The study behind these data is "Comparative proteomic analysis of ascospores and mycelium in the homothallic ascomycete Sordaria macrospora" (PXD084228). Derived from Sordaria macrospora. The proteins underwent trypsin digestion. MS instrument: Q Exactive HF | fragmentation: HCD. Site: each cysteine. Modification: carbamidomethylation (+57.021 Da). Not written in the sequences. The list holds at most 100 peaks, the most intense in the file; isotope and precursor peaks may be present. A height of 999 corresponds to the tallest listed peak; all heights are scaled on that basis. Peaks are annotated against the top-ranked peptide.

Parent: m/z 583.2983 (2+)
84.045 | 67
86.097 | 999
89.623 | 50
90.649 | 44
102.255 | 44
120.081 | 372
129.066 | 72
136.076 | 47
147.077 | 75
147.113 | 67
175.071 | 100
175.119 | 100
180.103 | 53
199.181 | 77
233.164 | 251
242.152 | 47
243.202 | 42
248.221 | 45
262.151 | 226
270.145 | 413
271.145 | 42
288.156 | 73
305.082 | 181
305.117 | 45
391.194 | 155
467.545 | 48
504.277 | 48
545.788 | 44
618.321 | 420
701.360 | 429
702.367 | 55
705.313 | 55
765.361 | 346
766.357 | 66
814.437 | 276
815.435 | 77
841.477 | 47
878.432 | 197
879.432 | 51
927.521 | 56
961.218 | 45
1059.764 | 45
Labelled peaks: 175.119 y1, 262.151 y2, 391.194 y3, 504.277 y4, 618.321 y5, 765.361 y6, 878.432 y7, 175.071 b2, 288.156 b3, 701.360 y6-CH4SO, 814.437 y7-CH4SO, 927.521 y8-CH4SO, 270.145 b3-H2O, 147.077 a2, 84.045 imm. E-H2O, 86.097 imm. L/I, 271.145 b3-H2O iso1, 702.367 y6-CH4SO iso1, 766.357 y6 iso1, 815.435 y7-CH4SO iso1, 879.432 y7 iso1
Peptide: SSLLM(ox)NLESR, near certain, 99%
PTMs: oxidation on M5 | Calculated monoisotopic mass: 1164.5809 Da | Precursor mass error: +1.0 ppm | Matched intensity: 71% | Bonds covered: 8 of 9 | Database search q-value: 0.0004 | Protein: Mitochondrial-processing peptidase subunit alpha (SMACR_00087, A0A8S8ZDQ6) | Protein positions: 476-485 | Protein's organism: Sordaria macrospora | Residues the ladder does not order: none